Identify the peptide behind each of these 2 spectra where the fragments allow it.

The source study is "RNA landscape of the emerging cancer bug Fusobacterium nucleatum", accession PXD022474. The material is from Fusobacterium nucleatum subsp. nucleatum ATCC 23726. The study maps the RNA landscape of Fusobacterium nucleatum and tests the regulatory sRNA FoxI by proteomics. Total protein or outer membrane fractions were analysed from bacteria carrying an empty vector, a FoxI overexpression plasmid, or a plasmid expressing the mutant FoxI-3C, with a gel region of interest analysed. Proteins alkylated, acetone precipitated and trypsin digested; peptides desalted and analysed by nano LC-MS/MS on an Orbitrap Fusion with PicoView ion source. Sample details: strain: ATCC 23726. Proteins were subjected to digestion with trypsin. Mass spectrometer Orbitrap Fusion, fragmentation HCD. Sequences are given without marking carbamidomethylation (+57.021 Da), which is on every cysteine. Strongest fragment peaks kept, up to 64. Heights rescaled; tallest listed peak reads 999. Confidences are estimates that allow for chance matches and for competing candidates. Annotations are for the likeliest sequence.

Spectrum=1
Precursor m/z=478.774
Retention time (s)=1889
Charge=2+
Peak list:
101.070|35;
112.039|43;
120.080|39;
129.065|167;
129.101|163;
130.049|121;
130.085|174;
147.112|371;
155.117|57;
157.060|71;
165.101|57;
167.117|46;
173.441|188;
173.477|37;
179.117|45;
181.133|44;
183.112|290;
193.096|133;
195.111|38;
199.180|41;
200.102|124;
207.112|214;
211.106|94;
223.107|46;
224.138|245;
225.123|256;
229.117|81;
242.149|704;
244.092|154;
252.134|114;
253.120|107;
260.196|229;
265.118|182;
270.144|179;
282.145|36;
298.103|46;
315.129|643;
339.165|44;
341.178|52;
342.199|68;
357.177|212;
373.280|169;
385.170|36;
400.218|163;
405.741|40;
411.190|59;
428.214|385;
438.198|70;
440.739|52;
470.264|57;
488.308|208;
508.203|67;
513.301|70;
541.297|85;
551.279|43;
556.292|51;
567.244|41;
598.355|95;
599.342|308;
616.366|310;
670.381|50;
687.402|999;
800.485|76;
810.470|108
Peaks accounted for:
147.112: y1
260.196: y2
373.280: y3
488.308: y4
616.366: y5
687.402: y6
800.485: y7
157.060: b1
270.144: b2
341.178: b3
129.101: y1-H2O
130.085: y1-NH3
598.355: y5-H2O
599.342: y5-NH3
670.381: y6-NH3
252.134: b2-H2O
253.120: b2-NH3
567.244: b5-NH3
129.065: a1
242.149: a2
470.264: parent-NH3++
200.102: internal AQ
229.117: internal DL
244.092: internal QD
315.129: internal AQD
357.177: internal QDL
428.214: internal LAQD
101.070: immonium Q
Best match: [+42.0106]-NLAQDLIK - 80%

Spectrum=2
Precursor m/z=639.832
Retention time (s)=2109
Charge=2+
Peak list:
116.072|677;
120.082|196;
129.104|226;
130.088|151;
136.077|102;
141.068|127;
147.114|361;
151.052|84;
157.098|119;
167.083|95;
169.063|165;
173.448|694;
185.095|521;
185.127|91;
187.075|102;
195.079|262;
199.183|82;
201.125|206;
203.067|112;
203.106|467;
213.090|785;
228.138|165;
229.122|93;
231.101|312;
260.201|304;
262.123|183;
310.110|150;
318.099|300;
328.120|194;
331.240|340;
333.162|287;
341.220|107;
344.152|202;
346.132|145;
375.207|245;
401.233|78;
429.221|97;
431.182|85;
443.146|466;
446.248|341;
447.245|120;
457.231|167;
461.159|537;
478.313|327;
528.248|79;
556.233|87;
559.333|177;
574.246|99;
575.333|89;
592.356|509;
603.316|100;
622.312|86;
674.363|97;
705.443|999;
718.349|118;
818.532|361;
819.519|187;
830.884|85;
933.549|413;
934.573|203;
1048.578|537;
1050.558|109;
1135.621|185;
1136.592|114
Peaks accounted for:
147.114: y1
260.201: y2
331.240: y3
478.313: y4
592.356: y5
705.443: y6
818.532: y7
933.549: y8
1048.578: y9
1135.621: y10
231.101: b2
346.132: b3
461.159: b4
574.246: b5
129.104: y1-H2O
130.088: y1-NH3
575.333: y5-NH3
213.090: b2-H2O
328.120: b3-H2O
443.146: b4-H2O
556.233: b5-H2O
116.072: a1
203.106: a2
201.125: internal DI-CO
228.138: internal LN
229.122: internal DI
262.123: internal NF
318.099: internal SDD
333.162: internal NFA
344.152: internal DDI
375.207: internal LNF
431.182: internal SDDI
446.248: internal LNFA
120.082: immonium F
Best match: [+42.0106]-TSDDILNFAIK - 60% or [+42.0106]-TSDDILNFALK - 25%